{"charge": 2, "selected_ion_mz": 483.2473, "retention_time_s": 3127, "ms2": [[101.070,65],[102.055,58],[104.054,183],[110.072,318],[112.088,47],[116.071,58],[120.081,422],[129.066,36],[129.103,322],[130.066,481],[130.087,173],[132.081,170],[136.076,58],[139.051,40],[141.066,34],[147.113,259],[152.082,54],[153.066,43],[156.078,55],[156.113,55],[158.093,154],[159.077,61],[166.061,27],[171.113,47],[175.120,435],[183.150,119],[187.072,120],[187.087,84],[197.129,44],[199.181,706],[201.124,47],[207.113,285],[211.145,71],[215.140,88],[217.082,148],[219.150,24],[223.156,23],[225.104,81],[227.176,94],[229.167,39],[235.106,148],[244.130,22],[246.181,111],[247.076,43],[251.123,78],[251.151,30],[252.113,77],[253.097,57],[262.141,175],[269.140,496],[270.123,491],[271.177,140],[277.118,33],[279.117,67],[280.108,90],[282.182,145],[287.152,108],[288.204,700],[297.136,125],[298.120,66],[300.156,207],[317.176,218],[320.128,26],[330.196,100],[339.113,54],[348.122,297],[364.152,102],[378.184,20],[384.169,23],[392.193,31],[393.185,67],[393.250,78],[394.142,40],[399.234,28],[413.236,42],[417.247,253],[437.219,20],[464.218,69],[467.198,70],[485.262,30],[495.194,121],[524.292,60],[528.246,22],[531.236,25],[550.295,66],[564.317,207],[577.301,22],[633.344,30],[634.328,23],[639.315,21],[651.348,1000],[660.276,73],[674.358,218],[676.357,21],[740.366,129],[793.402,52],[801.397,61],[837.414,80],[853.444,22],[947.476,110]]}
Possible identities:
1) QWSFEIR (confidence 0.99)
Mods: none | Formula: C45H64N12O12 | Monoisotopic mass: 964.4767 Da | Share of listed intensity explained: 33% | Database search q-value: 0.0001 | Protein match: OmpA-like domain-containing protein (HMPREF9195_00885, A0AA87NSX2) | Protein positions: 1157-1163 | Neutral mass: 964.480 Da
Marked peaks: 101.07 (a1), 102.06 (E immonium), 112.09 (R-NH3 immonium), 120.08 (F immonium), 158.09 (y1-NH3), 175.12 (y1), 271.18 (y2-NH3), 287.15 (a2), 288.20 (y2), 297.14 (b2-H2O), 298.12 (b2-NH3), 317.18 (y5-H2O++), 364.15 (internal SFE), 384.17 (b3-H2O), 399.23 (y3-H2O), 417.25 (y3), 531.24 (b4-H2O), 564.32 (y4), 633.34 (y5-H2O), 634.33 (y5-NH3), 651.35 (y5), 660.28 (b5-H2O)
Probably co-isolated: IITDMFVK (2+), giving 147.11 (y1), 227.18 (b2), 246.18 (y2), 393.25 (y3), 524.29 (y4), 639.32 (y5), 740.37 (y6)

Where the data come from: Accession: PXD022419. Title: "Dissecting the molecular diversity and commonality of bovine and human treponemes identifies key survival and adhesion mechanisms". Sample conditions: material: cell pellet. Digestion of the proteins employed trypsin. The instrument used was Q Exactive.